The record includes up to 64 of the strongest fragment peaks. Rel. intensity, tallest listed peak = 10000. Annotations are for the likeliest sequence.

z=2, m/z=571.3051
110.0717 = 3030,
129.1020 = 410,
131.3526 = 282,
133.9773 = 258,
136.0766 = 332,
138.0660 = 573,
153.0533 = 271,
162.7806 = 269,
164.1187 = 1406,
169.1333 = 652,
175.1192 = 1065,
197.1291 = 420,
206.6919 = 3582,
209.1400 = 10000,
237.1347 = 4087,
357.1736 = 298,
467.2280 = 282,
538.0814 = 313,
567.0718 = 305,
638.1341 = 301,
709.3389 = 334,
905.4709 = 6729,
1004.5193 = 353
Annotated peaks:
- 175.1192: y1
- 467.2280: y3
- 905.4709: y7
- 237.1347: b2
- 209.1400: a2
- 169.1333: VP-CO internal
- 197.1291: VP internal
- 110.0717: imm. H
- 136.0766: imm. Y
Assignment: HVPVIEYER - very strong, 98%
Chemical formula: C52H80N14O15
Precursor mass error: +2.5 ppm
Backbone bonds with an ion: 3 of 8
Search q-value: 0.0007
Protein match: Superoxide reductase (sorA, P82385)
Protein's organism: Pyrococcus furiosus
Residues whose order the peaks leave open: H1-V2, P3-E6, Y7-E8

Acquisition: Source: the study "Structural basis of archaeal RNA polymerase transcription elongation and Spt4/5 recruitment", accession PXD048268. The sample was sourced from Pyrococcus furiosus. Experimental condition: material: His-tag affinity eluate from cell lysate; genotype: His-tagged rpoD (RNA polymerase subunit D); treatment: pulldown bait: His-tagged RNA polymerase; time: 12 hours growth; medium: half-strength SME with yeast extract, peptone, pyruvate; setting: 95 °C, anaerobic. Proteolysis was carried out with trypsin. The peptides were measured on Q Exactive HF.